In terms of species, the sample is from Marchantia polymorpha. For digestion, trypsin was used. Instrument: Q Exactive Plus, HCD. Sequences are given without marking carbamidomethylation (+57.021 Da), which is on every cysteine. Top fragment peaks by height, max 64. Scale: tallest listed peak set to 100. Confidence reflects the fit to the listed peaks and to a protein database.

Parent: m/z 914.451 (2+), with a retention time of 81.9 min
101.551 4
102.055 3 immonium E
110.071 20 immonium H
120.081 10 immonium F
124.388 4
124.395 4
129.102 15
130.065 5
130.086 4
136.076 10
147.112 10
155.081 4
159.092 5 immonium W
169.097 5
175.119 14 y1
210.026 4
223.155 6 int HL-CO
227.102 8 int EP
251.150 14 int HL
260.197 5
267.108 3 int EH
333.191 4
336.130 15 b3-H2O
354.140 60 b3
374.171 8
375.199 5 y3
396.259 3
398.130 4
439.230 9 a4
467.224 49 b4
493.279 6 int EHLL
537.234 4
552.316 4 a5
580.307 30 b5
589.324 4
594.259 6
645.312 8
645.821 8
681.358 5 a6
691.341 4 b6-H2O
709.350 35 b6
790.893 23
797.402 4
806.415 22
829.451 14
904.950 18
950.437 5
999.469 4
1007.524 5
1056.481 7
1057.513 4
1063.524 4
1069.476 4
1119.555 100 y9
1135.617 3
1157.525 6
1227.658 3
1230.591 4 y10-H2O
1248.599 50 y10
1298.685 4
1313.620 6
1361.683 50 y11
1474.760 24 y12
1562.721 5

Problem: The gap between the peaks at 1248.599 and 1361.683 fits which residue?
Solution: A gap of 113.084 fits leucine or isoleucine (L/I), residue mass 113.084.

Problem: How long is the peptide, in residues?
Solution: Residues: 15.

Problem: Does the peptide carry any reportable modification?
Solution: No, none.

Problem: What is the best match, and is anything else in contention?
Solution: SEHLLEPTNWFVAER [99%]

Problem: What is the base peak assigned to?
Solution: The ion at m/z 1119.555 is y9, corresponding to the last 9 residues (PTNWFVAER), charge 1+.

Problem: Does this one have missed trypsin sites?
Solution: No site was missed.